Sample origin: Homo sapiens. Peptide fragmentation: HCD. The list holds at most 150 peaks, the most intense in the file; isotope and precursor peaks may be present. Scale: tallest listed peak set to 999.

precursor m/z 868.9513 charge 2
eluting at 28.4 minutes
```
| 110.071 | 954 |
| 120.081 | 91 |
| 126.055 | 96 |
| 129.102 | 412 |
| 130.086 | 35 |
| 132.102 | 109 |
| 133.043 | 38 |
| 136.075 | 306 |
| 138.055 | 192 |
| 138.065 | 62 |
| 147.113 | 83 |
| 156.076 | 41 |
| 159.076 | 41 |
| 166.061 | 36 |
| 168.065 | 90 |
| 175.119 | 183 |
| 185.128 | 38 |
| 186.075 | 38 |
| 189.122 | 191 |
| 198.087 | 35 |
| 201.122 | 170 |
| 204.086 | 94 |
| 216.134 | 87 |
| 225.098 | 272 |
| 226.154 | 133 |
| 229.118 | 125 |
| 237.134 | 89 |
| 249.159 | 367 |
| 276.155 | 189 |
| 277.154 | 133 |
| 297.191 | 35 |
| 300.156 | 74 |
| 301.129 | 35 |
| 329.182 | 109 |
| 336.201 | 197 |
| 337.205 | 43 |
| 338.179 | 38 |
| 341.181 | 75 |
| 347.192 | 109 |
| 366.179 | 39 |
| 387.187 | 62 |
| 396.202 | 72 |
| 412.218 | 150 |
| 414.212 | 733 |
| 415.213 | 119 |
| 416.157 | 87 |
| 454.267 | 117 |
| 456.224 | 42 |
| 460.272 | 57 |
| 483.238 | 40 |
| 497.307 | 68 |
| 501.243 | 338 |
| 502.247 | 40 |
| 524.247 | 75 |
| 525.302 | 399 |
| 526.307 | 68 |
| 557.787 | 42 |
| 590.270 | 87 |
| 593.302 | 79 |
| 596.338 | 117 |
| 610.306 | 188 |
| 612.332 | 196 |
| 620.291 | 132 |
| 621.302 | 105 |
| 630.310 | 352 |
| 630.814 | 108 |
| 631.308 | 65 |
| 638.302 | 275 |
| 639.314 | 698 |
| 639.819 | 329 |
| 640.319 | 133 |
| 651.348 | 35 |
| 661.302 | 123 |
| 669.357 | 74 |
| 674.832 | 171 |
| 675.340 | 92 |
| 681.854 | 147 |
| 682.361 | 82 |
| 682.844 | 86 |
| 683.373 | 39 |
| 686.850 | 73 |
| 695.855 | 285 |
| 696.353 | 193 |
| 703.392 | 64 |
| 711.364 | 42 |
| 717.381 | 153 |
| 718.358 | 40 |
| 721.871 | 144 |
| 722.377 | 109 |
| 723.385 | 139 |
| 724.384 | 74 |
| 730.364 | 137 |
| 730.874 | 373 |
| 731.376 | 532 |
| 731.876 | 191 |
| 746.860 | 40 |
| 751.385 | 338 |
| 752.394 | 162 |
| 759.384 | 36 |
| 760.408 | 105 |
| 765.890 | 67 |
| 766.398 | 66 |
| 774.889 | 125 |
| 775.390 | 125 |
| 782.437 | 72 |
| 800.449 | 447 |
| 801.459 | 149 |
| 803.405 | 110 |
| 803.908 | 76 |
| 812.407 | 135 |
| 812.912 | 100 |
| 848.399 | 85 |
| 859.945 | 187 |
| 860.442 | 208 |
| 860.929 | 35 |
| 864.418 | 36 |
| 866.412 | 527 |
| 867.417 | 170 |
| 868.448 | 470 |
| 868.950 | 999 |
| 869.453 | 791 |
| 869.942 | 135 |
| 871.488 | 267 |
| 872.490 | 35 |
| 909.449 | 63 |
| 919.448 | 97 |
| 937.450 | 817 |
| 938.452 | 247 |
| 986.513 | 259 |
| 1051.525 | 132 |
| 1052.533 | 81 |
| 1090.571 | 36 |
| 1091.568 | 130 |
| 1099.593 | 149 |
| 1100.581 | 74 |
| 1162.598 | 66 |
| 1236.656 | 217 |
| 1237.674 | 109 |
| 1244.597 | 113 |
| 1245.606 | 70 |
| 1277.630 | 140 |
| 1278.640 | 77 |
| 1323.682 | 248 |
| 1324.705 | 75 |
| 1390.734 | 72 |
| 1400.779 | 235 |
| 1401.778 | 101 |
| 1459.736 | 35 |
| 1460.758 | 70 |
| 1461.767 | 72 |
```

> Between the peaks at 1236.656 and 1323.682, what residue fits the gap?
That is a gap of 87.026, so it matches serine (S) (residue mass 87.032).

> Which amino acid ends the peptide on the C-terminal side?
It is leucine or isoleucine (L/I).

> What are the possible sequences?
IYHSHIDAPKDIASGL [firm]

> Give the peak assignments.
110.071 [immonium H]; 132.102 [y1+]; 136.075 [immonium Y]; 159.076 [int AS]; 185.128 [int IA]; 189.122 [y2+]; 201.122 [int ID-CO]; 225.098 [int HS]; 226.154 [int PK]; 229.118 [int ID]; 249.159 [a2+]; 276.155 [y3+]; 277.154 [b2+]; 297.191 [int APK]; 300.156 [int IDA]; 301.129 [int YH]; 329.182 [y4-H2O+]; 338.179 [int SHI]; 341.181 [int PKD]; 347.192 [y4+]; 387.187 [int DIAS]; 396.202 [b3-H2O+]; 412.218 [int DAPK]; 414.212 [b3+]; 415.213 [b3+ iso1]; 454.267 [int PKDI]; 460.272 [y5+]; 483.238 [b4-H2O+]; 501.243 [b4+]; 502.247 [b4+ iso1]; 525.302 [int PKDIA]; 526.307 [int PKDIA iso1]; 610.306 [a5+]; 612.332 [int PKDIAS]; 620.291 [b5-H2O+]; 630.310 [b11-H2O++]; 630.814 [b11-H2O++ iso1]; 638.302 [b5+]; 639.314 [b11++]; 639.819 [b11++ iso1]; 640.319 [b11++ iso2]; 686.850 [b12-H2O++]; 695.855 [b12++]; 696.353 [b12++ iso1]; 703.392 [y7+]; 721.871 [y14-H2O++]; 722.377 [y14-H2O++ iso1]; 730.874 [y14++]; 731.376 [b13++]; 731.876 [b13++ iso1]; 751.385 [b6+]; 752.394 [b6+ iso1]; 765.890 [b14-H2O++]; 766.398 [b14-H2O++ iso1]; 774.889 [b14++]; 775.390 [b14++ iso1]; 782.437 [y8-H2O+]; 800.449 [y8+]; 801.459 [y8+ iso1]; 803.405 [b15++]; 803.908 [b15++ iso1]; 812.407 [y15++]; 812.912 [y15++ iso1]; 848.399 [b7-H2O+]; 859.945 [prec-H2O++]; 860.442 [prec-H2O++ iso1]; 866.412 [b7+]; 867.417 [b7+ iso1]; 868.950 [prec++]; 869.453 [prec++ iso1]; 871.488 [y9+]; 872.490 [y9+ iso1]; 909.449 [a8+]; 919.448 [b8-H2O+]; 937.450 [b8+]; 938.452 [b8+ iso1]; 986.513 [y10+]; 1099.593 [y11+]; 1162.598 [b10+]; 1236.656 [y12+]; 1277.630 [b11+]; 1278.640 [b11+ iso1]; 1323.682 [y13+]; 1460.758 [y14+]; 1461.767 [y14+ iso1]